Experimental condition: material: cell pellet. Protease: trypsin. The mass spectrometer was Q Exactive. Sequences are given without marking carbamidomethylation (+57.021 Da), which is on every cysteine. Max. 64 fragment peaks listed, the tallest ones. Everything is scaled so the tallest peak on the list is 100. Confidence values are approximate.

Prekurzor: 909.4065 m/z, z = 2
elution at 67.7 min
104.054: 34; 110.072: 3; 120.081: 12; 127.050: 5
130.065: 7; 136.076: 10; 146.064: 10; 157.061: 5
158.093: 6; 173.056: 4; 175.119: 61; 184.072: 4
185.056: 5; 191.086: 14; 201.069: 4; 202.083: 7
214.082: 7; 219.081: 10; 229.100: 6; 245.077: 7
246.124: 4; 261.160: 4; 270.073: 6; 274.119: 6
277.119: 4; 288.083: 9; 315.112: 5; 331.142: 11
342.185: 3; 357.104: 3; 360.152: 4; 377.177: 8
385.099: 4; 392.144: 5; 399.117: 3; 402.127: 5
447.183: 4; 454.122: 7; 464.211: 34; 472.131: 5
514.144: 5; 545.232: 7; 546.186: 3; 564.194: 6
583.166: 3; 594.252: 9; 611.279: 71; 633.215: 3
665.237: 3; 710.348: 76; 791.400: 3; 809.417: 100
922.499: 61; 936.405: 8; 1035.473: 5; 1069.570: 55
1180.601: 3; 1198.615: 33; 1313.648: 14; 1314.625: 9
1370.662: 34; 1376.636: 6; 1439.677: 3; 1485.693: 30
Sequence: MSNDGDEFIVVFSSDR
Conf.: confident
Competing matches: none in contention
Modified residues: none | Matched intensity: 81% | Bonds covered: 13 of 15 | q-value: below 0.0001 | Order taken from the database: M1-S2, S14-D15
Fragment assignments: 104.054 imm. M, 120.081 imm. F, 158.093 y1-NH3, 173.056 internal-DG, 175.119 y1, 184.072 internal-SN-H2O, 191.086 a2, 201.069 b2-H2O, 202.083 internal-SN, 219.081 b2, 245.077 internal-DE, 261.160 internal-FI, 277.119 internal-EF, 288.083 internal-DGD, 315.112 b3-H2O, 360.152 y3-NH3, 377.177 y3, 392.144 internal-DEF, 402.127 internal-NDGD, 447.183 y4-NH3, 464.211 y4, 594.252 y5-NH3, 611.279 y5, 710.348 y6, 791.400 y7-H2O, 809.417 y7, 922.499 y8, 1069.570 y9, 1180.601 y10-H2O, 1198.615 y10, 1313.648 y11, 1370.662 y12, 1485.693 y13